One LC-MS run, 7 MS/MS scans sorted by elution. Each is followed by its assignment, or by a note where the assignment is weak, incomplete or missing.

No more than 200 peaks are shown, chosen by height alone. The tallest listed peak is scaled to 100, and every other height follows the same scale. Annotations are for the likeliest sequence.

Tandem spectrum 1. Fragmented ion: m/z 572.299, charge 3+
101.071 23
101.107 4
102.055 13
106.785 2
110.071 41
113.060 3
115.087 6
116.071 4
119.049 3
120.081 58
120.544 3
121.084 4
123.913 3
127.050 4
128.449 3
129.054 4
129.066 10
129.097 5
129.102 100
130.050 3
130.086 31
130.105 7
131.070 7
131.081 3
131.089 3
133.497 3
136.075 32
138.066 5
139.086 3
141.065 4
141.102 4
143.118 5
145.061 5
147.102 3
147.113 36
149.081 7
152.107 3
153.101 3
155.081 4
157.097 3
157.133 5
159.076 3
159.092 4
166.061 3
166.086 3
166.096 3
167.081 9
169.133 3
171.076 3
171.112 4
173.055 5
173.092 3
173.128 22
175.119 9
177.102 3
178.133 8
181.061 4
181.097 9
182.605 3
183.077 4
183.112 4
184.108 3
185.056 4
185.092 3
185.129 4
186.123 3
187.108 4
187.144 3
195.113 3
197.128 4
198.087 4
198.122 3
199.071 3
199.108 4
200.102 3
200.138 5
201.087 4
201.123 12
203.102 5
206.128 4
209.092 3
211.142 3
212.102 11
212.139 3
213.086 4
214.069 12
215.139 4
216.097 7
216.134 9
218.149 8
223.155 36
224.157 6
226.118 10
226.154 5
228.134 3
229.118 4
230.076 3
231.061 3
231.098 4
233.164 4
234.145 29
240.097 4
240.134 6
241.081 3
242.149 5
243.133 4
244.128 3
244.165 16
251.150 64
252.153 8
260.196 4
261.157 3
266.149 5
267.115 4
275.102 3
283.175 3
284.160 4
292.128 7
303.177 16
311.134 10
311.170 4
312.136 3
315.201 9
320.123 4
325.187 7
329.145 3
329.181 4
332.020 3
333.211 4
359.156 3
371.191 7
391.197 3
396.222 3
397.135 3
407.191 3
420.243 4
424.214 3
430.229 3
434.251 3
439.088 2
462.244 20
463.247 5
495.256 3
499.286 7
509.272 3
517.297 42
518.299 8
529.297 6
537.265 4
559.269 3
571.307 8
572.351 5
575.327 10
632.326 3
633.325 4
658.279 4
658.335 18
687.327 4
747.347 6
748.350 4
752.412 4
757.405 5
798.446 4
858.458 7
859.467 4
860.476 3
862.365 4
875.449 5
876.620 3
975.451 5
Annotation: 101.07 (imm(Q)); 101.11 (imm(K)); 102.06 (a1); 129.10 (y1-H2O); 130.09 (y1-NH3); 130.11 (y1-H2O iso1); 147.11 (y1); 173.09 (a2); 183.08 (b2-H2O); 201.09 (b2); 226.15 (y2-H2O); 244.17 (y2); 311.13 (b3-H2O); 312.14 (b3-H2O iso1); 315.20 (y3); 329.15 (b3); 424.21 (b4-H2O); 430.23 (y4); 495.26 (b5-H2O); 529.30 (y5); 658.34 (y6); 687.33 (b7); 757.41 (y7); 858.46 (y8); 859.47 (y8 iso1); 860.48 (y8 iso2)
Candidate: EAQIASSGLTVEVDAPK
Match probability: 99%
Explained intensity: 25%

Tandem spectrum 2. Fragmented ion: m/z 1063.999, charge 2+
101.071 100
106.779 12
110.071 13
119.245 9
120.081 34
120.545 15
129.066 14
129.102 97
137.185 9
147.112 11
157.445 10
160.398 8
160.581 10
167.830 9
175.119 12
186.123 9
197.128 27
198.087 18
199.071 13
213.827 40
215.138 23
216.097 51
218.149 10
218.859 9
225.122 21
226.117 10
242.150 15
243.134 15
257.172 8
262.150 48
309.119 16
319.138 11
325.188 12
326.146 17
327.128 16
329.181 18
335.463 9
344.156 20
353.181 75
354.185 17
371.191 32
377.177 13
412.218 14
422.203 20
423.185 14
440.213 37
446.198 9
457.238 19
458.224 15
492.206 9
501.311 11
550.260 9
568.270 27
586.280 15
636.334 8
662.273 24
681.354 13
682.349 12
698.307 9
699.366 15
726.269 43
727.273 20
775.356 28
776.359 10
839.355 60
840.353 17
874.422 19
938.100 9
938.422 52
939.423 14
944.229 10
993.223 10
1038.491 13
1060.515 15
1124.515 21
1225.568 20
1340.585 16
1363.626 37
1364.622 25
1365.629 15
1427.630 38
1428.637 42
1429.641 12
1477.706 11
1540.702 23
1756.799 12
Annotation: 101.07 (imm(Q)); 175.12 (y1); 215.14 (a2); 225.12 (b2-H2O); 243.13 (b2); 262.15 (y2); 326.15 (internal QSQ-H2O); 329.18 (internal LQS); 344.16 (internal QSQ); 353.18 (b3-H2O); 354.19 (b3-H2O iso1); 371.19 (b3); 377.18 (y3); 440.21 (b4-H2O); 457.24 (internal LQSQ); 458.22 (b4); 492.21 (y4); 568.27 (b5-H2O); 586.28 (b5); 662.27 (y6-CH4SO); 681.35 (b6-H2O); 699.37 (b6); 726.27 (y6); 727.27 (y6 iso1); 775.36 (y7-CH4SO); 776.36 (y7-CH4SO iso1); 839.36 (y7); 840.35 (y7 iso1); 874.42 (y8-CH4SO); 938.42 (y8); 939.42 (y8 iso1); 1124.52 (y10); 1225.57 (y11); 1340.59 (y12); 1363.63 (y13-CH4SO); 1364.62 (y13-CH4SO iso1); 1365.63 (y13-CH4SO iso2); 1427.63 (y13); 1428.64 (y13 iso1); 1429.64 (y13 iso2); 1540.70 (y14)
Candidate: ELQSQISDTSVVLSM(+15.99)DN(+0.98)SR selected as M+1
Match probability: 90%
Explained intensity: 61%

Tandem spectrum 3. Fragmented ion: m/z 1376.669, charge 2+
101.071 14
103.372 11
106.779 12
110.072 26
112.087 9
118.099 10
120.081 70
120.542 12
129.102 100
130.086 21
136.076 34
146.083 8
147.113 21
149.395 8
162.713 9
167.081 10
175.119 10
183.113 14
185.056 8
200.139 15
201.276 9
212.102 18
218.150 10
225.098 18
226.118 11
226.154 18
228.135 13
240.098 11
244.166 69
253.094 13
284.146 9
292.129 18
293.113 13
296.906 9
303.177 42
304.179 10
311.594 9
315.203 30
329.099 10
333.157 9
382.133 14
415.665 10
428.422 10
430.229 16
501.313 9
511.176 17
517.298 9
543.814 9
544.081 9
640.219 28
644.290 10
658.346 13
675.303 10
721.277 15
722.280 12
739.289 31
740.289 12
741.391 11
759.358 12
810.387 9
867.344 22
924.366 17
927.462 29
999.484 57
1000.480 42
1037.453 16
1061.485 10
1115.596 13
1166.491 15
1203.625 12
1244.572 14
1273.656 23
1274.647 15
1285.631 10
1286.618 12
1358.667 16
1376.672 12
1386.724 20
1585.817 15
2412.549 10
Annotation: 101.07 (imm(Q)); 110.07 (imm(H)); 129.10 (y1-H2O); 130.09 (y1-NH3); 147.11 (y1); 225.10 (a2); 226.15 (y2-H2O); 244.17 (y2); 253.09 (b2); 315.20 (y3); 382.13 (b3); 430.23 (y4); 511.18 (b4); 640.22 (b5); 658.35 (y6); 721.28 (b6-H2O); 722.28 (b6-H2O iso1); 739.29 (b6); 740.29 (b6 iso1); 867.34 (b7); 924.37 (b8); 1037.45 (b9); 1115.60 (y11); 1166.49 (b10); 1273.66 (y13); 1386.72 (y14); 1585.82 (y16)
Candidate: N(+0.98)HEEEVQGLEAQIASSGLTVEVDAPK selected as M+1
Match probability: 90%
Explained intensity: 44%

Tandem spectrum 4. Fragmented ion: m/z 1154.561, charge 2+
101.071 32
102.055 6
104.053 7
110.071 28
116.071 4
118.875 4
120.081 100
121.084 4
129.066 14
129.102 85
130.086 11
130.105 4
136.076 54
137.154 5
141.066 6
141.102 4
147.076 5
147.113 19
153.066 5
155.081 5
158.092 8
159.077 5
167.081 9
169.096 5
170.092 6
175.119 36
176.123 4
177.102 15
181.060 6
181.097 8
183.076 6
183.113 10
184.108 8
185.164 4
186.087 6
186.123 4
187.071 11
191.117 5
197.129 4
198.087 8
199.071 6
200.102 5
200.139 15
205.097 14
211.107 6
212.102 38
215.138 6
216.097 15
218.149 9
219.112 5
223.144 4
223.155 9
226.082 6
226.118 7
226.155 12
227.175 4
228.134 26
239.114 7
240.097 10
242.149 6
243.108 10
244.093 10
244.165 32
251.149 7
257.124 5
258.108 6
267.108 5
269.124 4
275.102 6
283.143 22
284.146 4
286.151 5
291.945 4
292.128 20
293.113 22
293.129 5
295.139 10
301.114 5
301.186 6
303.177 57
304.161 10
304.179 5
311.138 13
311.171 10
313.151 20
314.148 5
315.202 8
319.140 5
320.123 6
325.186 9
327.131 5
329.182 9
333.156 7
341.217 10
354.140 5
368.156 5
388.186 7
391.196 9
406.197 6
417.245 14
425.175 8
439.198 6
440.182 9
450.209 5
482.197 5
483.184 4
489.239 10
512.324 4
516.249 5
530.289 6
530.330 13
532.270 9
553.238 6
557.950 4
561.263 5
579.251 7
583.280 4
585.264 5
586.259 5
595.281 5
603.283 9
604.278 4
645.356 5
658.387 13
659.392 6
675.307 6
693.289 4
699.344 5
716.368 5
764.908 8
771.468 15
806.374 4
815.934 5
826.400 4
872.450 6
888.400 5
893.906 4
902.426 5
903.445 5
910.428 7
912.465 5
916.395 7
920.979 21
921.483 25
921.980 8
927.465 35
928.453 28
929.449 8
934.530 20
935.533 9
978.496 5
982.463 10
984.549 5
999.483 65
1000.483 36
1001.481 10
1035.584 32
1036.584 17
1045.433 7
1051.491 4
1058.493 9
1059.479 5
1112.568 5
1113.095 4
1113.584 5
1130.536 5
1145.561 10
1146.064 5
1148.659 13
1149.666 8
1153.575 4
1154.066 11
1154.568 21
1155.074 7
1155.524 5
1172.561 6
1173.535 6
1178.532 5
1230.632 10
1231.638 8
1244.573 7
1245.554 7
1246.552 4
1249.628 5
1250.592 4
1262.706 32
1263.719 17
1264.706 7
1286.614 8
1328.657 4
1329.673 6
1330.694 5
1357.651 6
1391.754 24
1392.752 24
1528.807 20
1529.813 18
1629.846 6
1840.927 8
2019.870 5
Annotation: 101.07 (imm(Q)); 102.06 (imm(E)); 110.07 (imm(H)); 120.08 (imm(F)); 121.08 (imm(F) iso1); 136.08 (imm(Y)); 158.09 (y1-NH3); 175.12 (y1); 176.12 (y1 iso1); 177.10 (a2); 205.10 (b2); 286.15 (y2-H2O); 295.14 (internal PNT-H2O); 304.16 (y2); 311.17 (internal NLT-H2O); 313.15 (internal PNT); 327.13 (internal DPN); 329.18 (internal NLT); 368.16 (internal THE); 417.25 (y3); 450.21 (internal PNTH); 482.20 (internal NTHE); 530.33 (y4); 579.25 (internal PNTHE); 658.39 (y5); 659.39 (y5 iso1); 693.29 (internal PNTHEN); 764.91 (y12 2+); 771.47 (y6); 872.45 (y14 2+); 888.40 (a8); 912.47 (y15-NH3 2+); 916.40 (b8); 920.98 (y15 2+); 921.48 (y15 2+ iso1); 921.98 (y15 2+ iso2); 934.53 (y7); 935.53 (y7 iso1); 978.50 (y16 2+); 1035.58 (y8); 1036.58 (y8 iso1); 1045.43 (b9); 1058.49 (b18-NH3 2+); 1145.56 (prec-NH3 2+); 1146.06 (prec-NH3 2+ iso1); 1148.66 (y9); 1149.67 (y9 iso1); 1154.07 (prec 2+); 1154.57 (prec 2+ iso1); 1155.07 (prec 2+ iso2); 1262.71 (y10); 1263.72 (y10 iso1); 1391.75 (y11); 1392.75 (y11 iso1); 1528.81 (y12); 1529.81 (y12 iso1); 1629.85 (y13)
Candidate: GFFDPNTHENLTYLQLLQ(+0.98)R selected as M+1
Match probability: 90%
Explained intensity: 39%

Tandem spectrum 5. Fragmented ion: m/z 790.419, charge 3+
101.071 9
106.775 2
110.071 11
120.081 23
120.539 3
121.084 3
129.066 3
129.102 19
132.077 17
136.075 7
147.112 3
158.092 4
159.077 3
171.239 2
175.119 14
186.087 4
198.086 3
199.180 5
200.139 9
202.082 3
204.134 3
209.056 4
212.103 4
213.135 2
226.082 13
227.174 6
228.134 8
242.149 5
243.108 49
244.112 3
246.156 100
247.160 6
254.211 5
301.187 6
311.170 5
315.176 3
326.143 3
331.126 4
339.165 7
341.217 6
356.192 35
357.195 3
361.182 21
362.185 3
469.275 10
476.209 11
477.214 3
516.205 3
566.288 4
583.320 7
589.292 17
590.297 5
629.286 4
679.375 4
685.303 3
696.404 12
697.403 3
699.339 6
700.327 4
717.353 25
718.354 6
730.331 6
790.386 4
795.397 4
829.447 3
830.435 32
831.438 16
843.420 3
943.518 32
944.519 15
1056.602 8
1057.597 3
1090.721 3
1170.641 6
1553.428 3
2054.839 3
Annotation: 101.07 (imm(Q)); 158.09 (y1-NH3); 175.12 (y1); 186.09 (internal NA); 199.18 (internal IL-CO); 200.14 (internal LN-CO); 226.08 (b2-NH3); 227.17 (internal IL); 228.13 (internal LN); 242.15 (internal QI); 243.11 (b2); 244.11 (b2 iso1); 246.16 (y2); 247.16 (y2 iso1); 331.13 (internal TDN); 339.17 (b3-NH3); 341.22 (internal ILN); 356.19 (b3); 357.20 (b3 iso1); 361.18 (y3); 362.19 (y3 iso1); 469.28 (b4); 476.21 (y4); 477.21 (y4 iso1); 566.29 (b5-NH3); 583.32 (b5); 589.29 (y5); 590.30 (y5 iso1); 679.38 (b6-NH3); 696.40 (b6); 697.40 (b6 iso1); 699.34 (y6-H2O); 700.33 (y6-NH3); 717.35 (y6); 718.35 (y6 iso1); 830.44 (y7); 831.44 (y7 iso1); 943.52 (y8); 944.52 (y8 iso1); 1056.60 (y9); 1057.60 (y9 iso1); 1170.64 (y10)
Candidate: NQILNLTTDNANILLQIDN(+0.98)AR selected as M+1
Match probability: 80%
Runners-up: NQILNLTTDN(+0.98)ANILLQIDN(+0.98)AR - 5%
The 1 Da shift has two readings: isotope or deamidation.

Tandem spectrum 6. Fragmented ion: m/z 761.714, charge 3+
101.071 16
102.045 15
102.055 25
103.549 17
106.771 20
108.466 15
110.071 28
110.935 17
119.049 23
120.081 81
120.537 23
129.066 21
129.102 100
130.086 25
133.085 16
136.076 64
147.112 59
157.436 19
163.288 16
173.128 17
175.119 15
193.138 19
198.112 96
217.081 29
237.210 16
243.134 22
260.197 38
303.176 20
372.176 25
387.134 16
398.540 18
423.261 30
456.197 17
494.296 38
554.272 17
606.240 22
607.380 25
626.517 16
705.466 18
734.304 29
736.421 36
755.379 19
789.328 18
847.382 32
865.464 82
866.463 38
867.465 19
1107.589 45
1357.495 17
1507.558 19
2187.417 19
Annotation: 101.07 (imm(Q)); 102.06 (imm(E)); 129.10 (y1-H2O); 130.09 (y1-NH3); 136.08 (imm(Y)); 147.11 (y1); 260.20 (y2); 372.18 (internal EEL); 423.26 (y3); 494.30 (y4); 607.38 (y5); 736.42 (y6); 865.46 (y7); 866.46 (y7 iso1); 867.47 (y7 iso2)
Candidate: KTDLEM(+15.99)QIESLNEELAYLK
Match probability: 90%
Explained intensity: 42%

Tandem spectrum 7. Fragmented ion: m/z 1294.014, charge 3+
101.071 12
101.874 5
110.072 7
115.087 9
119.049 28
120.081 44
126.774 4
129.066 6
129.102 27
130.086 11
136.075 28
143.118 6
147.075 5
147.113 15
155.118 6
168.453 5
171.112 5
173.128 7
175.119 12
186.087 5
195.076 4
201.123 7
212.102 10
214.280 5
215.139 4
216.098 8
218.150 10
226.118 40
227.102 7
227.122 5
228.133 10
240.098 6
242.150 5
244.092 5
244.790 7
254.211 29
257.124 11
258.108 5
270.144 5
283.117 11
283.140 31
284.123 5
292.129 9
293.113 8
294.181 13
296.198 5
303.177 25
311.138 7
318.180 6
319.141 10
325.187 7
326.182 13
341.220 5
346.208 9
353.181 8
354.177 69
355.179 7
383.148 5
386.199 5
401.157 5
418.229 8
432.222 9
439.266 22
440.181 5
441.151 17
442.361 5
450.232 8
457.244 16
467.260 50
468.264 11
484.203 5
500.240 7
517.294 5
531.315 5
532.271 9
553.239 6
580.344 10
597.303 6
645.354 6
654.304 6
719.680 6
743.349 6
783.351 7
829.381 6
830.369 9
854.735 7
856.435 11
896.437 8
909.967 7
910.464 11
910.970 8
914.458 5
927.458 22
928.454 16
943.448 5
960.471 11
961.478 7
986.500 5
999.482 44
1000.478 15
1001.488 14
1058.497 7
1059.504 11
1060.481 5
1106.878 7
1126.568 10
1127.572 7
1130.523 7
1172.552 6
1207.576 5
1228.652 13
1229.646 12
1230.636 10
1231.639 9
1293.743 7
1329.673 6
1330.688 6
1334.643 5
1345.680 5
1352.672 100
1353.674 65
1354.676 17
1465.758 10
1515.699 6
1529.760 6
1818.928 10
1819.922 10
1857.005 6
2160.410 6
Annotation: 101.07 (imm(Q)); 120.08 (imm(F)); 129.10 (y1-H2O); 130.09 (y1-NH3); 136.08 (imm(Y)); 143.12 (a2); 147.11 (y1); 171.11 (b2); 242.15 (internal GAI); 257.12 (internal QGA); 283.14 (internal PQG); 284.12 (internal PEG); 294.18 (y2); 318.18 (b3); 354.18 (internal PQGA); 355.18 (internal PQGA iso1); 432.22 (b4); 457.24 (y3); 467.26 (internal PQGAI); 468.26 (internal PQGAI iso1); 654.30 (internal PEGIEQ); 829.38 (b9-H2O); 830.37 (b9-NH3); 909.97 (y16 2+); 910.46 (y16 2+ iso1); 910.97 (y16 2+ iso2); 943.45 (b10-NH3); 960.47 (b10); 961.48 (b10 iso1); 1126.57 (y9); 1127.57 (y9 iso1); 1352.67 (y11); 1353.67 (y11 iso1); 1354.68 (y11 iso2); 1465.76 (y12); 1818.93 (y16); 1819.92 (y16 iso1)
Candidate: GIFNSN(+0.98)GGVLSSIETGVSIIIPQGAIPEGIEQEIYFK selected as M+2
Match probability: 85%
Explained intensity: 45%

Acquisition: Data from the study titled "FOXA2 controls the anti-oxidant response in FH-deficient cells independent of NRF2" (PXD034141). Taxonomy: Mus musculus. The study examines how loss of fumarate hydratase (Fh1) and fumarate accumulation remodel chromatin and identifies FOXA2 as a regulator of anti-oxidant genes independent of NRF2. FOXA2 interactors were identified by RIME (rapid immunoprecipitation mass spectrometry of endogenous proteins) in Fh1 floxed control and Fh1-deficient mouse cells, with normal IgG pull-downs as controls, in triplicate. Digestion: trypsin. Instrument: Q Exactive HF; fragmentation: HCD.